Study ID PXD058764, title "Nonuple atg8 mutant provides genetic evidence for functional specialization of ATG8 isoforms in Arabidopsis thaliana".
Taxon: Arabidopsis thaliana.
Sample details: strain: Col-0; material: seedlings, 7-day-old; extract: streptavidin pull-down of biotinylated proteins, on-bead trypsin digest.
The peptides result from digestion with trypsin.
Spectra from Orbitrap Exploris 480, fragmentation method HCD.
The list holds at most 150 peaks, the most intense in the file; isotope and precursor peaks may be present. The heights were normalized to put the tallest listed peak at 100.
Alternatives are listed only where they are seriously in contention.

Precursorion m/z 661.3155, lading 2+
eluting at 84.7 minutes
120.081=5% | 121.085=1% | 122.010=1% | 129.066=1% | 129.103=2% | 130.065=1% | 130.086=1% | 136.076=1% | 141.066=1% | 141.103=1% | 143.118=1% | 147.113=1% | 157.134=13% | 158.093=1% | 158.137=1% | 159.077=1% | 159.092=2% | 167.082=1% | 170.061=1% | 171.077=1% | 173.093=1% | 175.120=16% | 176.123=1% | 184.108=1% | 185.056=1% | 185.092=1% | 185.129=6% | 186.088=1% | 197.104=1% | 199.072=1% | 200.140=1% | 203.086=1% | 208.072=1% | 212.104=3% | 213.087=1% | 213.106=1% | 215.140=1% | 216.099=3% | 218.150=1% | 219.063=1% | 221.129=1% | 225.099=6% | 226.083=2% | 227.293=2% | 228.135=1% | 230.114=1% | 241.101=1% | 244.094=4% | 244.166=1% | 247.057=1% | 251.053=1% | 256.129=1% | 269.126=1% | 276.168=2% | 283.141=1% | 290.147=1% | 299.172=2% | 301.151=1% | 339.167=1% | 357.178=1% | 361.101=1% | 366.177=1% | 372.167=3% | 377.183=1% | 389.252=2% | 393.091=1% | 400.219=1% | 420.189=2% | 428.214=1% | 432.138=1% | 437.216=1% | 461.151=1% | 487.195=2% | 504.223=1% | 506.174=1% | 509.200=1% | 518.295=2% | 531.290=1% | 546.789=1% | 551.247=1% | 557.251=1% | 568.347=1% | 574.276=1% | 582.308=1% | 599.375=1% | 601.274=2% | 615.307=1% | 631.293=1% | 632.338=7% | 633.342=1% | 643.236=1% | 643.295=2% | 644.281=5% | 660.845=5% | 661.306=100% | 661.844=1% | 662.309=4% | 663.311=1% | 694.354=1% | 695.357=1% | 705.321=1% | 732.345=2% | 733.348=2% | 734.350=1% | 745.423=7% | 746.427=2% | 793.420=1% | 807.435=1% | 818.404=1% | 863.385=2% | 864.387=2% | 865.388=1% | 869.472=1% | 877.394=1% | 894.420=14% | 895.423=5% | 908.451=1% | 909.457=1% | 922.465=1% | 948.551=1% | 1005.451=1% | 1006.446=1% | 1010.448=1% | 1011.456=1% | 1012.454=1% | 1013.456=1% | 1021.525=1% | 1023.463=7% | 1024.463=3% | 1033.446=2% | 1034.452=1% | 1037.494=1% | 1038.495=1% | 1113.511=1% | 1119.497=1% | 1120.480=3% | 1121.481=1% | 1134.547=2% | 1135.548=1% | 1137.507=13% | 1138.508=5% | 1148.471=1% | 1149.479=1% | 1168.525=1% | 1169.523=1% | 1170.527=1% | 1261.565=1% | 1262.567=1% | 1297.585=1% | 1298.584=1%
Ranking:
1) ALNEC[+45.9877]LNEITR (confidence 99%)
Molecular formula: C53H92N16O19S2
Calculated mass: 1320.6166 Da
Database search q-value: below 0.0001
Observed mass: 1320.616 Da
Identified fragments:
175.12: y1
894.42: y7
1137.51: y9
157.13: a2
1023.46: y8
632.34: y5
745.42: y6
185.13: b2
1138.51: y9 isotope
895.42: y7 isotope
244.09: internal-NE
1120.48: y9-NH3
216.10: internal-NE-CO
1024.46: y8 isotope
389.25: y3
518.30: y4
299.17: b3
226.08: internal-NE-H2O
276.17: y2
746.43: y6 isotope
633.34: y5 isotope
228.14: internal-LN
158.09: y1-NH3
393.09: internal-NEC[+45.9877]
1121.48: y9-NH3 isotope
357.18: internal-LNE
1005.45: y8-H2O
506.17: internal-LNEC[+45.9877]
615.31: y5-NH3
339.17: internal-LNE-H2O
200.14: internal-LN-CO
215.14: internal-IT
428.21: b4
1119.50: y9-H2O
158.14: a2 isotope
1006.45: y8-H2O isotope
400.22: a4
176.12: y1 isotope
877.39: y7-NH3